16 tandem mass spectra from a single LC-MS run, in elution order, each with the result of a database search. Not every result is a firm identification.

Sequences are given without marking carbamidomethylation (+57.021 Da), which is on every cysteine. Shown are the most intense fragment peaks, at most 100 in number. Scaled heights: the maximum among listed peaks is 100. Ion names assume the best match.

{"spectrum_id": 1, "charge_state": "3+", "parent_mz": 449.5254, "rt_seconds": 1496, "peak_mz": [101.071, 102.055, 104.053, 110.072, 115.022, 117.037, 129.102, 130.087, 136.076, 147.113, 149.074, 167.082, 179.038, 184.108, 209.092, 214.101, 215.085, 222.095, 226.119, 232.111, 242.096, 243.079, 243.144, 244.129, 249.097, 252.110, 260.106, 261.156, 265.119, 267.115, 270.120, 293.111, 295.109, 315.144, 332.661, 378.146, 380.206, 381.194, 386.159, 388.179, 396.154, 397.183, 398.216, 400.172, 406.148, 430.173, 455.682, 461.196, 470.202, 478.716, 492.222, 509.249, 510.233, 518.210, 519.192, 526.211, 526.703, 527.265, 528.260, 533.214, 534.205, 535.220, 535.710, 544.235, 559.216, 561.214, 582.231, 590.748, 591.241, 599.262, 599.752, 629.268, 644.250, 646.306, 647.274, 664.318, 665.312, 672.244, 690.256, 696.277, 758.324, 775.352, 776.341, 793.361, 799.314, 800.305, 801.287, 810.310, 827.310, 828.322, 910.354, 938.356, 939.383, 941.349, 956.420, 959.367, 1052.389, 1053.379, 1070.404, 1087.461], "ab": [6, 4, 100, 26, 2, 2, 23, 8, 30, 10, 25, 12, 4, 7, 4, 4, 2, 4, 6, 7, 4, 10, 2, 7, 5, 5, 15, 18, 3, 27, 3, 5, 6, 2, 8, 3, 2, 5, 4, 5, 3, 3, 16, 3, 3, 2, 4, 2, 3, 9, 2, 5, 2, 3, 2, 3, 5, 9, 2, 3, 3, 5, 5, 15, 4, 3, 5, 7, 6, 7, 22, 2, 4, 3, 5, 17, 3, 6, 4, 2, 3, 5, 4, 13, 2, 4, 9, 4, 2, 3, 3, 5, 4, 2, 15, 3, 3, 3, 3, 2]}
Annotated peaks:
mz,ion
104.053,Imm-M
136.076,Imm-Y
267.115,int MY-CO
110.072,Imm-H
129.102,y1-H2O
599.752,y9-NH3++
261.156,y2
664.318,y5
398.216,y3
956.420,y7
260.106,b2
544.235,y8++
793.361,y6
147.113,y1
243.079,b2-NH3
478.716,y7++
332.661,y5++
130.087,y1-NH3
599.262,y9-H2O++
244.129,y2-NH3
232.111,a2
101.071,Imm-Q
295.109,int MY
388.179,y6-H2O++
775.352,y6-H2O
509.249,y4-H2O
293.111,int YE
252.110,int HN
242.096,b2-H2O
776.341,y6-NH3
559.216,int YEHE
102.055,Imm-E
265.119,int YE-CO
518.210,int HEHN
397.183,y6++
646.306,y5-H2O
533.214,int EHEH
561.214,int MYEH
470.202,y7-NH3++
396.154,int EHE
243.144,y2-H2O
1087.461,y8
510.233,y4-NH3
430.173,int YEH
380.206,y3-H2O
Peptide call: MQMYEHEHNK
Match probability: 0.99
Formula: C56H83N17O18S2
Intensity explained: 67%

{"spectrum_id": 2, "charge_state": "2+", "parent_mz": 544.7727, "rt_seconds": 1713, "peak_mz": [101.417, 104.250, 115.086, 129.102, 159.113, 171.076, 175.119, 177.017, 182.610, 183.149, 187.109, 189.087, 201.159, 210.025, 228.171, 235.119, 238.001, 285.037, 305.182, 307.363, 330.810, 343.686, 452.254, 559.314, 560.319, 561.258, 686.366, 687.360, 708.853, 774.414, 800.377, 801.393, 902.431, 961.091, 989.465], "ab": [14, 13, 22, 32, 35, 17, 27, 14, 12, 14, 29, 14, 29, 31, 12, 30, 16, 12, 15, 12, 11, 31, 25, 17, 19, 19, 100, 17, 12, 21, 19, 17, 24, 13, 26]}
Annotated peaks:
mz,ion
686.366,y6
159.113,a2
129.102,y1-H2O
343.686,y6++
187.109,b2
989.465,y9
452.254,y4
902.431,y8
801.393,y7
305.182,y3
Peptide call: VSTDPHFTGK
Match probability: 0.99
Formula: C48H73N13O16
Intensity explained: 43%

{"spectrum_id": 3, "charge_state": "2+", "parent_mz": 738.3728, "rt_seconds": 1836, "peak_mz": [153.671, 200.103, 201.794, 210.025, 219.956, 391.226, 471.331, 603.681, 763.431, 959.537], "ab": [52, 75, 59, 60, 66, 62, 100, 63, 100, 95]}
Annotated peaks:
mz,ion
471.331,y4
763.431,y6
200.103,b2
Peptide call: AQDSDPVYEPVKK
Match probability: 0.90
Formula: C65H102N16O23
Intensity explained: 38%

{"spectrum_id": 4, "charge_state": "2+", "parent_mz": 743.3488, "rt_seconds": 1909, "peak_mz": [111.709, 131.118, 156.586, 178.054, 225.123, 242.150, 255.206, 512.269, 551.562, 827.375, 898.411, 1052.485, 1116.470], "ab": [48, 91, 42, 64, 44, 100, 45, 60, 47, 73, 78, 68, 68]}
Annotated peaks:
mz,ion
242.150,b2
898.411,y8
827.375,y7
1116.470,y10
1052.485,y10-CH4SO
512.269,y4
225.123,b2-NH3
Peptide call: LQQAM(ox)AAEDYTTK
Match probability: 0.90
Formula: C62H100N16O24S
Intensity explained: 59%

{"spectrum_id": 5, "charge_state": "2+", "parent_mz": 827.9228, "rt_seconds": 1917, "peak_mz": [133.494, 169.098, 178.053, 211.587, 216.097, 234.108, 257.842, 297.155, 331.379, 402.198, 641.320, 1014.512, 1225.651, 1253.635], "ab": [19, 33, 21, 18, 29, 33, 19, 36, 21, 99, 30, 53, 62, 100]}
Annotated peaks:
mz,ion
1253.635,b13
402.198,y4
1225.651,a13
1014.512,b10
297.155,int PAQ
169.098,int AP
234.108,y2
641.320,y7
216.097,y2-H2O
Peptide call: IREEAAATTAPAAPAQS
Match probability: 0.60

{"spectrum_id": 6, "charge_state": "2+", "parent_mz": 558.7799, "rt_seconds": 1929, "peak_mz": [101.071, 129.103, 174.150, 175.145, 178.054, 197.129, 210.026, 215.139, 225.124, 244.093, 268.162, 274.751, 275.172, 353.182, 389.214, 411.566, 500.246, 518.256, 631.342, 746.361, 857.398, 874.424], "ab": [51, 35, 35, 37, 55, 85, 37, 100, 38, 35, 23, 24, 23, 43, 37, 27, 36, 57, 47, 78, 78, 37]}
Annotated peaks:
mz,ion
215.139,a2
857.398,y7-NH3
746.361,y6
518.256,y4
101.071,Imm-Q
631.342,y5
353.182,b3-H2O
225.124,b2-H2O
874.424,y7
389.214,y3
500.246,y4-H2O
129.103,y1-H2O
244.093,int QD
275.172,y2
Peptide call: ELQDIENQK
Match probability: 0.99
Formula: C46H77N13O19
Intensity explained: 68%

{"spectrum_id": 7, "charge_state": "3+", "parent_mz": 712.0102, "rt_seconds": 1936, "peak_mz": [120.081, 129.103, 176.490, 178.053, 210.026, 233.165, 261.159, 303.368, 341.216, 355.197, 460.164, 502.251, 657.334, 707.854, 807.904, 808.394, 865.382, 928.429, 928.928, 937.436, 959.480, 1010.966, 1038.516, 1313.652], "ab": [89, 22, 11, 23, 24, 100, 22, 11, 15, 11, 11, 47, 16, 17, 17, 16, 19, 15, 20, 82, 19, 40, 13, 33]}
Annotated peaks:
mz,ion
233.165,a2
120.081,Imm-F
937.436,y17++
502.251,y4
1010.966,y18++
1313.652,y11
129.103,y1-H2O
261.159,b2
928.928,y17-NH3++
959.480,y8
807.904,y14++
707.854,y12++
657.334,y11++
808.394,b15-NH3++
928.429,y17-H2O++
355.197,int PEK
Peptide call: LFGSDAETPEKAEEKPEEK
Match probability: 0.90
Formula: C92H144N22O36
Intensity explained: 82%

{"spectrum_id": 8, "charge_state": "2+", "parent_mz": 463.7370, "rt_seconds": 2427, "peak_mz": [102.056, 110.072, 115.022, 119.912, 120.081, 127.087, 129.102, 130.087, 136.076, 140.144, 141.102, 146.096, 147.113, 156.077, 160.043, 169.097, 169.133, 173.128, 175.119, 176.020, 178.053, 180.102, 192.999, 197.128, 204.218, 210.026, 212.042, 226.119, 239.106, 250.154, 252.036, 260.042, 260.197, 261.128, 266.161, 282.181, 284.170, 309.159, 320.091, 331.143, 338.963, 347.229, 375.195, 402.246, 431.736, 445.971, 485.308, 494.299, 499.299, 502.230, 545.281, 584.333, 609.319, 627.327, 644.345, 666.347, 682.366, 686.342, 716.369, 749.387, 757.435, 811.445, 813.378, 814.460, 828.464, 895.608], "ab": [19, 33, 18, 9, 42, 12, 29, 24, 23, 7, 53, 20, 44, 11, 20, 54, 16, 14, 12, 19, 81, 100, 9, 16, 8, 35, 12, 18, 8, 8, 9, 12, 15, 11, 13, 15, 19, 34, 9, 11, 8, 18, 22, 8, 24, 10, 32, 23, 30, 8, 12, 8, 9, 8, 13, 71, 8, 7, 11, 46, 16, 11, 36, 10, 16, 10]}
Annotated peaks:
mz,ion
666.347,y6
749.387,y7-CH4SO
147.113,y1
120.081,Imm-F
813.378,y7
129.102,y1-H2O
130.087,y1-NH3
431.736,prec-CH4SO++
494.299,y4
347.229,y3
197.128,b2-CH4SO
260.197,y2
261.128,b2
320.091,int M(ox)GD
609.319,y5
Peptide call: LM(ox)GDFSLK
Match probability: 0.99
Formula: C41H67N9O13S
Intensity explained: 30%

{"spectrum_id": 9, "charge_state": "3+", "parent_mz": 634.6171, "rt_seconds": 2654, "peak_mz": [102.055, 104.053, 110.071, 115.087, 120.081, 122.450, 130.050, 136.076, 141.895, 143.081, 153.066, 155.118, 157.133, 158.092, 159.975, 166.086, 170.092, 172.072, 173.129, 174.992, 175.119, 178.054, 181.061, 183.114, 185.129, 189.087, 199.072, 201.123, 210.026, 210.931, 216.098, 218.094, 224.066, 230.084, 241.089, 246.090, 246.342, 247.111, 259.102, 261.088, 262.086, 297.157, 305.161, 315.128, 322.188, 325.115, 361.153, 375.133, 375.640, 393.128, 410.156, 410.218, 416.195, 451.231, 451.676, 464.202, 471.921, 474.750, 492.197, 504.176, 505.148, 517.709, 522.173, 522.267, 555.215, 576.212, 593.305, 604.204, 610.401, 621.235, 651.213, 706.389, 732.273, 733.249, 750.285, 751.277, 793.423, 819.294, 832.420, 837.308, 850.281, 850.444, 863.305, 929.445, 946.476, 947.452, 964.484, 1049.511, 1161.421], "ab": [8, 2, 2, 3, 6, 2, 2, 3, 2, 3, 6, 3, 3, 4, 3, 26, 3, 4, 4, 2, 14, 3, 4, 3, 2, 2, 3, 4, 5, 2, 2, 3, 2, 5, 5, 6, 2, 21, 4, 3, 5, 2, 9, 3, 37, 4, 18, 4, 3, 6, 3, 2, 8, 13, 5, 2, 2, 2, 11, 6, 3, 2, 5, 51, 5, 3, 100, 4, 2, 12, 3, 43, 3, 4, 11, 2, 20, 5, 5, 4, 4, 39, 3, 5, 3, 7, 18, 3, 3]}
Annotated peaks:
mz,ion
593.305,y5
522.267,y4
706.389,y6
850.444,y8
322.188,y2
247.111,b2
793.423,y7
964.484,y9
361.153,b3
175.119,y1
451.231,y3
621.235,b5
492.197,b4
750.285,b6
305.161,y2-NH3
102.055,Imm-E
947.452,y9-NH3
393.128,int M(ox)NM
120.081,Imm-F
246.090,int NM
504.176,int NMEE
522.173,int M(ox)NME
262.086,int M(ox)N
819.294,b7-H2O
158.092,y1-NH3
173.129,int SL-CO
733.249,b6-NH3
172.072,int NG
375.133,int NME
201.123,int SL
837.308,b7
259.102,int NGS
604.204,b5-NH3
218.094,int NM-CO
183.114,b2-CH4SO
157.133,int LA-CO
946.476,y9-H2O
115.087,int AA-CO
732.273,b6-H2O
143.081,int AA
216.098,int TN
189.087,int ST
104.053,Imm-M
297.157,y5++
464.202,a4
185.129,int LA
Peptide call: VM(ox)NMEESTNGSLAAEFR
Match probability: 0.99
Formula: C77H124N22O30S2
Intensity explained: 77%
Species: Homo sapiens

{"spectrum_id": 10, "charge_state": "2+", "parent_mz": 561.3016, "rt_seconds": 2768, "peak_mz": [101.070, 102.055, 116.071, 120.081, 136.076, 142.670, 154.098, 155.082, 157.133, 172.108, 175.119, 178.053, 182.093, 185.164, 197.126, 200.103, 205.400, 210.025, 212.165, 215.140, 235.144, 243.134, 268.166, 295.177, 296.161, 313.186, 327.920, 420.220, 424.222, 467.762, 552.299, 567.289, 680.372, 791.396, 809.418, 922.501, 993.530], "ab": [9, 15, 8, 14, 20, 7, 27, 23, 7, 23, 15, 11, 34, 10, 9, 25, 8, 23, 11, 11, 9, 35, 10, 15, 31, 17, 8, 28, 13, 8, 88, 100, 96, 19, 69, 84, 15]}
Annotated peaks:
mz,ion
567.289,y5
680.372,y6
552.299,prec-H2O++
922.501,y8
809.418,y7
243.134,int LE
182.093,b2-H2O
296.161,b3-NH3
420.220,y4
200.103,b2
172.108,a2
313.186,b3
295.177,b3-H2O
175.119,y1
102.055,Imm-E
993.530,y9
120.081,Imm-F
424.222,b4-H2O
215.140,int LE-CO
101.070,a1
Peptide call: QALEIFSASR
Match probability: 0.99
Formula: C49H80N14O16
Intensity explained: 77%

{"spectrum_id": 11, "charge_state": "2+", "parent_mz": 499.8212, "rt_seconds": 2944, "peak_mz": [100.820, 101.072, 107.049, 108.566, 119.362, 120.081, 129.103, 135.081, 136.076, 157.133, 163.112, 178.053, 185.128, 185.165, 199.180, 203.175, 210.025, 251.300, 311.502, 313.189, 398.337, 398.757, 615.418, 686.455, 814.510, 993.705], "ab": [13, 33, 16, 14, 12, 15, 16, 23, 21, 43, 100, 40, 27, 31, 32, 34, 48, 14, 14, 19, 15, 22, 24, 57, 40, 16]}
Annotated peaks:
mz,ion
686.455,y6
157.133,a2
814.510,y7
101.072,Imm-Q
185.128,b2
615.418,y5
398.757,y7-H2O++
313.189,b3
Peptide call: ALQALLLTR
Match probability: 0.90
Formula: C45H83N13O12
Intensity explained: 36%

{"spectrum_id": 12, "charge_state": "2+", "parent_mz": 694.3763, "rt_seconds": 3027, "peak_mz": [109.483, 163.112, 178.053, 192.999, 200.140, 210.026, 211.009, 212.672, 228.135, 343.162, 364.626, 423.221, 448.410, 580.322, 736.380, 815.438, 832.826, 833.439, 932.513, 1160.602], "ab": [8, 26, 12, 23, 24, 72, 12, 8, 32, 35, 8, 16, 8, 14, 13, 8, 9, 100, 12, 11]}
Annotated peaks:
mz,ion
833.439,y7
343.162,b3
228.135,b2
200.140,a2
423.221,int PPVE
736.380,y6
932.513,y8
1160.602,y10
815.438,y7-H2O
Peptide call: NLDLVPPVETYK
Match probability: 0.90
Formula: C64H102N14O20
Intensity explained: 56%

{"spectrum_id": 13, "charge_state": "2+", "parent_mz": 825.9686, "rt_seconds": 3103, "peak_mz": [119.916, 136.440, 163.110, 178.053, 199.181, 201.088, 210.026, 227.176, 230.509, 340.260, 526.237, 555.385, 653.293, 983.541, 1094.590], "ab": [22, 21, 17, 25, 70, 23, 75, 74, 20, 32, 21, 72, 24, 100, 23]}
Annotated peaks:
mz,ion
983.541,y9
227.176,b2
555.385,y5
199.181,a2
340.260,b3
201.088,int AE
1094.590,y10-NH3
Peptide call: ILLAEQPTDDPLVVK
Match probability: 0.90
Formula: C75H127N17O24
Intensity explained: 64%

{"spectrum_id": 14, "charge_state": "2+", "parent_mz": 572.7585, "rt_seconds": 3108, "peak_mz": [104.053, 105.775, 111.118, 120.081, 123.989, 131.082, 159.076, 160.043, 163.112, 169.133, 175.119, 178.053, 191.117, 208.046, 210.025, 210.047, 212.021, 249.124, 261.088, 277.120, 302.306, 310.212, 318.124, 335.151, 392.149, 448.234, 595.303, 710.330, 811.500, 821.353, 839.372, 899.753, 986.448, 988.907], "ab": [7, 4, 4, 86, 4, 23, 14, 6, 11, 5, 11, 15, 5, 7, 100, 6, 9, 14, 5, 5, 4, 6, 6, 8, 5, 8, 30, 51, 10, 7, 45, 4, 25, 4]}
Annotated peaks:
mz,ion
120.081,Imm-F
710.330,y5
839.372,y6
595.303,y4
986.448,y7
131.082,a2
159.076,b2
249.124,int FE-CO
175.119,y1
335.151,y2
448.234,y3
318.124,y2-NH3
392.149,int FED
277.120,int FE
Peptide call: SAFEDFLCR
Match probability: 0.99
Formula: C50H73N13O16S
Intensity explained: 59%

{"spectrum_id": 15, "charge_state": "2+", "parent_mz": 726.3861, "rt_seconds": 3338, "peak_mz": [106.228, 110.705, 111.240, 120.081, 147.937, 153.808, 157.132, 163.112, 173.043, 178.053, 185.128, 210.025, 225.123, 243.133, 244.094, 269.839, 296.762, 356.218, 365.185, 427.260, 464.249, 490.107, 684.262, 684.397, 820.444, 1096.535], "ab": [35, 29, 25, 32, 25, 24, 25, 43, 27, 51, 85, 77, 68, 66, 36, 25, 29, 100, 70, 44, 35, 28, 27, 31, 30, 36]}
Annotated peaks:
mz,ion
356.218,b3
365.185,y3
225.123,b2-H2O
243.133,b2
427.260,b4
1096.535,y11
464.249,y4
684.397,y8-CH4SO
Peptide call: (ac)-SILAYNGGAVVAM(ox)K
Match probability: 0.90
Formula: C64H106N16O20S
Intensity explained: 41%

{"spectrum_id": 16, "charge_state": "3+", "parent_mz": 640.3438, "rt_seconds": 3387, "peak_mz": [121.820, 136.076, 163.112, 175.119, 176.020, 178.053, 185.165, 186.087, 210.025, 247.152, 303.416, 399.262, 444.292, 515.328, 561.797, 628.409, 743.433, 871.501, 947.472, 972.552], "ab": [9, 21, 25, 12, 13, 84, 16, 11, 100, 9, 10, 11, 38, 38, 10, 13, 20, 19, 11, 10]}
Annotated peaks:
mz,ion
515.328,y5
444.292,y4
136.076,Imm-Y
743.433,y7
871.501,y9
185.165,a2
628.409,y6
175.119,y1
186.087,int AN
947.472,b9
972.552,y10
Peptide call: VIANITDGYTGADLAGLVR
Match probability: 0.90
Formula: C84H139N23O28
Intensity explained: 44%

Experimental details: Cleaved with trypsin. Spectra were acquired by HCD fragmentation; the instrument was Q Exactive.